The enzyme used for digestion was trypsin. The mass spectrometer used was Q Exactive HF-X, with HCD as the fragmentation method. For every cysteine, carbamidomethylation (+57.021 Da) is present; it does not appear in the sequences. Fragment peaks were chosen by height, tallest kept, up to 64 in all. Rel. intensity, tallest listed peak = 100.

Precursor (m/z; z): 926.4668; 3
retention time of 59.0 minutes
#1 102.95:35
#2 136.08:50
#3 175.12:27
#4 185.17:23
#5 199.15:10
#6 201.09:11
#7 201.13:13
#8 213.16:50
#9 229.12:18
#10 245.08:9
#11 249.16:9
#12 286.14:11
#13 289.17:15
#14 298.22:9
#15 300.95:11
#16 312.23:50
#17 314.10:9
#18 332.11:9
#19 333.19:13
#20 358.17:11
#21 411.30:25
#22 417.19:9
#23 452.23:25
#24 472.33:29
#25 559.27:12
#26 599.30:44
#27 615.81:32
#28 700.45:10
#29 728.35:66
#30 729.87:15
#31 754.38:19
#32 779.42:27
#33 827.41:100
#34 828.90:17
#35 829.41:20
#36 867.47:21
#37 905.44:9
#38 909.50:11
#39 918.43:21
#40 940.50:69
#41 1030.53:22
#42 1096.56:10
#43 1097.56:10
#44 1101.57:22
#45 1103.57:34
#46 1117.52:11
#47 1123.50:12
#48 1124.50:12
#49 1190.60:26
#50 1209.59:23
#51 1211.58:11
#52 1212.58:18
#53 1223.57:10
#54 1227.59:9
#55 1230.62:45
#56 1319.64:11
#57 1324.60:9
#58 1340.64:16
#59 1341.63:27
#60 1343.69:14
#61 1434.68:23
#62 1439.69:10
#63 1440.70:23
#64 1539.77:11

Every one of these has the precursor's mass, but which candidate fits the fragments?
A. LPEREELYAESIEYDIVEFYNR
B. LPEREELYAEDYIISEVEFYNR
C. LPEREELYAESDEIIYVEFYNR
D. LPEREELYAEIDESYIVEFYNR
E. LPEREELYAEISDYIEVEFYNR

Answer: D
b and y ions matched: 13 for A, 12 for B, 13 for C, 18 for D and 14 for E.

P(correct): 90%
Identified fragments: 175.12 [y1] | 289.17 [y2] | 452.23 [y3] | 599.30 [y4] | 728.35 [y5] | 827.41 [y6] | 940.50 [y7] | 1103.57 [y8] | 1190.60 [y9] | 1319.64 [y10] | 1434.68 [y11] | 754.38 [b6] | 867.47 [b7] | 1030.53 [b8] | 1101.57 [b9] | 1230.62 [b10] | 615.81 [b10^2+] | 729.87 [b12^2+] | 828.90 [b14-H2O^2+] | 185.17 [int IV-CO] | 201.09 [int AE] | 201.13 [int ID-CO] | 213.16 [int IV] | 229.12 [int ID] | 245.08 [int DE] | 314.10 [int DES-H2O] | 332.11 [int DES] | 358.17 [int EID] | 136.08 [Y immonium] | 829.41 [b14-H2O^2+ isotope]